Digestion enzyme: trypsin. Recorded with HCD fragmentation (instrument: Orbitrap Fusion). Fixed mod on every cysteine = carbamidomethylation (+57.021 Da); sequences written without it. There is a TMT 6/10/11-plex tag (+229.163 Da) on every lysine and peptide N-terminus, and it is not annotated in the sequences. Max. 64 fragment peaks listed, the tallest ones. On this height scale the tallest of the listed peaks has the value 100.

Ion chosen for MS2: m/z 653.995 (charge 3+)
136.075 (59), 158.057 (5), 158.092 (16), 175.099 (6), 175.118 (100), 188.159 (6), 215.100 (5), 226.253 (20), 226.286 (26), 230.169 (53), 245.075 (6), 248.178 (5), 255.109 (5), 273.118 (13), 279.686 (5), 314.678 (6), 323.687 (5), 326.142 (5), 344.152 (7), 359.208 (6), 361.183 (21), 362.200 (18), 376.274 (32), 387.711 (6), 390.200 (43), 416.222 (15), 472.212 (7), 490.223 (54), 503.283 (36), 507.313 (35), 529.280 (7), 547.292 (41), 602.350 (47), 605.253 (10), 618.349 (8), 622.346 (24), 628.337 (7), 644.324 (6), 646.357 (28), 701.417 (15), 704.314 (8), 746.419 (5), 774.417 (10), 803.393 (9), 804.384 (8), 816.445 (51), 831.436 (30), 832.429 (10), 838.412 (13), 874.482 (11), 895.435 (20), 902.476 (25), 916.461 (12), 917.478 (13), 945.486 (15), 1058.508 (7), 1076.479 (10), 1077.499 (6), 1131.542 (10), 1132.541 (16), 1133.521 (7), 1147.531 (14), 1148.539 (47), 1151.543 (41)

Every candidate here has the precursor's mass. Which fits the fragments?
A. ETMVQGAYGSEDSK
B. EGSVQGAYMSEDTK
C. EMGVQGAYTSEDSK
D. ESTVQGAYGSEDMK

D, peptide ESTVQGAYGSEDMK.

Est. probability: 99%
Assigned peaks:
136.08,immonium Y
230.17,tag ion
359.21,b1
376.27,y1
507.31,y2
529.28,b3-H2O
547.29,b3
622.35,y3
646.36,b4
746.42,a5
774.42,b5
831.44,b6
838.41,y5
874.48,a7
895.44,y6
902.48,b7
1058.51,y7